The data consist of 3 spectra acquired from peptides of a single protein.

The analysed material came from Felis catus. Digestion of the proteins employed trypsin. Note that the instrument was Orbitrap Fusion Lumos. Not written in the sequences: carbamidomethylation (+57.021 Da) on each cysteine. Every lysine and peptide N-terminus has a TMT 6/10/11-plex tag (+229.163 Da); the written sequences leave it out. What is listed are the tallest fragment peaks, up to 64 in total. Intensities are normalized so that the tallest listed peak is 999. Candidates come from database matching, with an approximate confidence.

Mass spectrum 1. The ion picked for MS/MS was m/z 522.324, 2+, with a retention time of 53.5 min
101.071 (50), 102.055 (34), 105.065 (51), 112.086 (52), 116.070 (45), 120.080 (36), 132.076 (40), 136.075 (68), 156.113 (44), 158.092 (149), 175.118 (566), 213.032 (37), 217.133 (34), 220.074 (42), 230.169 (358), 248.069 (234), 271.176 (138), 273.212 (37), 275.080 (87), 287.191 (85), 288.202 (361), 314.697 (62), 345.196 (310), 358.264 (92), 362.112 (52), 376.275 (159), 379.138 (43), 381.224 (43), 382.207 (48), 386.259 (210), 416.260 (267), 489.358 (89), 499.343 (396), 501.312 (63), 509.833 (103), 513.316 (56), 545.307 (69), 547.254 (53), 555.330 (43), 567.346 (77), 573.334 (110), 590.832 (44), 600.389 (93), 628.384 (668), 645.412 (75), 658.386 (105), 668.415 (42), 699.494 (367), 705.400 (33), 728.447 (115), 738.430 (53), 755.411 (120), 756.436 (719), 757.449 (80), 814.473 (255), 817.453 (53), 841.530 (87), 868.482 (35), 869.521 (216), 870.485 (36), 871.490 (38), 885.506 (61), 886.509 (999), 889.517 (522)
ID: GVLEQLR (prob. 99%)
Assigned peaks:
y1: 175.118
y2: 288.202
y3: 416.260
y4: 545.307
y5: 658.386
y6: 757.449
b1: 287.191
b2: 386.259
b3: 499.343
b4: 628.384
b5: 756.436
b6: 869.521
y1-NH3: 158.092
y2-NH3: 271.176
b5-H2O: 738.430
a2: 358.264
a4: 600.389
a5: 728.447
a6: 841.530
precursor-H2O++: 513.316
imm(Q): 101.071
imm(E): 102.055
imm(R-NH3): 112.086
whole tag: 230.169

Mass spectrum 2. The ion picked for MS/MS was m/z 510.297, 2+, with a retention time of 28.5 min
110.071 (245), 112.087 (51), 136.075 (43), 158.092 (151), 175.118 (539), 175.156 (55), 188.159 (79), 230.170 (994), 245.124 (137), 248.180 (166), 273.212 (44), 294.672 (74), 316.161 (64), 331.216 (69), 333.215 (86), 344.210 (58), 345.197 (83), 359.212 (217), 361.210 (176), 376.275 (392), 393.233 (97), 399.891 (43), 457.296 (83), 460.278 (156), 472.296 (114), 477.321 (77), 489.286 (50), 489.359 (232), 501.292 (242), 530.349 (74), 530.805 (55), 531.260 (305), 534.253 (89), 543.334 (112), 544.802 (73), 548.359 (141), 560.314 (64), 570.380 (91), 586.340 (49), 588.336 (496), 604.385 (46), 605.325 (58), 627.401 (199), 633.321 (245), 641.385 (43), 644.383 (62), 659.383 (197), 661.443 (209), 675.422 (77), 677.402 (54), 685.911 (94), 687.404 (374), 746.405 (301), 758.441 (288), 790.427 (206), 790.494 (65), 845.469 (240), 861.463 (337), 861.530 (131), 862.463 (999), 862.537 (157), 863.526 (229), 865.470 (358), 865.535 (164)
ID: MVQVASR (prob. 99%)
Assigned peaks:
y1: 175.118
y5: 560.314
y6: 659.383
b1: 361.210
b2: 460.278
b3: 588.336
b4: 687.404
b5: 758.441
b6: 845.469
y1-NH3: 158.092
y2-NH3: 245.124
y3-NH3: 316.161
a1: 333.215
precursor-H2O++: 501.292
imm(R-NH3): 112.087
whole tag: 230.170

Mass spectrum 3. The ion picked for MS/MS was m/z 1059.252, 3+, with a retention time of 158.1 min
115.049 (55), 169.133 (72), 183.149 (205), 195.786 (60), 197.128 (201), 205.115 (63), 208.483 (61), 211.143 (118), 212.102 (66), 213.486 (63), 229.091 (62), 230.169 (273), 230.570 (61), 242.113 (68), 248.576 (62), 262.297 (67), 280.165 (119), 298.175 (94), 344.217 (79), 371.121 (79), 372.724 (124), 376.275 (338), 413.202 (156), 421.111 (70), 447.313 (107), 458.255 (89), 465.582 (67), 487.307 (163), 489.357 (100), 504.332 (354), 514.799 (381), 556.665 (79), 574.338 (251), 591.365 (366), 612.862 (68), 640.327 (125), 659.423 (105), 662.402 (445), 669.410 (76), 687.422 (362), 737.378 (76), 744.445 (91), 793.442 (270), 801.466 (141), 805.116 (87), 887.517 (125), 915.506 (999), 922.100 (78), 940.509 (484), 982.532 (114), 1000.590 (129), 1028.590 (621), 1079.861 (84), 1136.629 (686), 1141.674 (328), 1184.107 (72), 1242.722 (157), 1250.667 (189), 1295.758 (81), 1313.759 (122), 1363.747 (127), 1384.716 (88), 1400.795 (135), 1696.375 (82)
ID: SVASIGGNIITASPISDLNPVFMASGAK (prob. 99%)
Assigned peaks:
y1: 376.275
y2: 447.313
y3: 504.332
y4: 591.365
y5: 662.402
y6: 793.442
y7: 940.509
y9: 1136.629
y10: 1250.667
y11: 1363.747
b3: 487.307
b4: 574.338
b5: 687.422
b6: 744.445
b7: 801.466
b8: 915.506
b9: 1028.590
b10: 1141.674
b11: 1242.722
b12: 1313.759
b13: 1400.795
b5-H2O: 669.410
b12-H2O: 1295.758
a5: 659.423
a8: 887.517
a9: 1000.590
int(GG): 115.049
int(PV-CO): 169.133
int(PI-CO): 183.149
int(PV): 197.128
int(PI): 211.143
int(NP): 212.102
int(GGN): 229.091
int(SPI-H2O): 280.165
int(SPI): 298.175
int(PISD): 413.202
int(PISDLN): 640.327
whole tag: 230.169

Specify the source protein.
Xanthine dehydrogenase/oxidase (XDH, Q9MYW6).

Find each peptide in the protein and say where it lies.
GVLEQLR (327-333), SVASIGGNIITASPISDLNPVFMASGAK (342-369), MVQVASR (1045-1051).

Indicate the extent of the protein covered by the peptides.
That is 42 of 1331 residues, so 3%.